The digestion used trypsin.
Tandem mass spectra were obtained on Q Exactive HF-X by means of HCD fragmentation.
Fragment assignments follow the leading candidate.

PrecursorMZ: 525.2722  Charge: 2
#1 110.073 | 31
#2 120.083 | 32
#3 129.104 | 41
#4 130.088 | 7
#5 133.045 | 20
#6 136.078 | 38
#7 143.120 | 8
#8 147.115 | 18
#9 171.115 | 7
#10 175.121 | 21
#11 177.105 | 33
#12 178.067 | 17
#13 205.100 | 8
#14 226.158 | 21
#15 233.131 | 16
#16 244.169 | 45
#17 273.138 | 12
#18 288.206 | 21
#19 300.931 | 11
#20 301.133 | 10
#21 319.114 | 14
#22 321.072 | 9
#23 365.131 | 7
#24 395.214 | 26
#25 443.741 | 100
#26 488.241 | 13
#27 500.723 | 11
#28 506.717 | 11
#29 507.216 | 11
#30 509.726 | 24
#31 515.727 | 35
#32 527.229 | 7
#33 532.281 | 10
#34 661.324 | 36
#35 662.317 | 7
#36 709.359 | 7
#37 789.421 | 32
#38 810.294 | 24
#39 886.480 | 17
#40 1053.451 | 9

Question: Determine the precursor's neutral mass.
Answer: Multiplying (m/z − 1.00728) by 2 gives a neutral mass of 1048.530 Da.

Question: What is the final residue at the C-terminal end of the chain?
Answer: Arginine, i.e. R.

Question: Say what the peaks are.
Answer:
y1 +R: 175.12
y2 +I: 288.21
y4 +DE: 532.28
y5 +E: 661.32
y6 +K: 789.42
y6 2+: 395.21
y7 +P: 886.48
y7 2+: 443.74
a2: 233.13
immonium Y: 136.08

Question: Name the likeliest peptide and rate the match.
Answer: YPKEDEIR
Assignment confidence: secure, 99%
Runners-up: none close

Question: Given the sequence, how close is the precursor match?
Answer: By calculation the m/z is 525.2667, which means an error of +10.4 ppm.

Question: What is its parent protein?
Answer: Tetratricopeptide repeat protein (KII88_07715, A0AB35G0Z8, Leuconostoc gelidum), residues 64 to 71 (shared; other genes: 2).

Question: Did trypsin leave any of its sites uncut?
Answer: The sequence shows 1: after K3.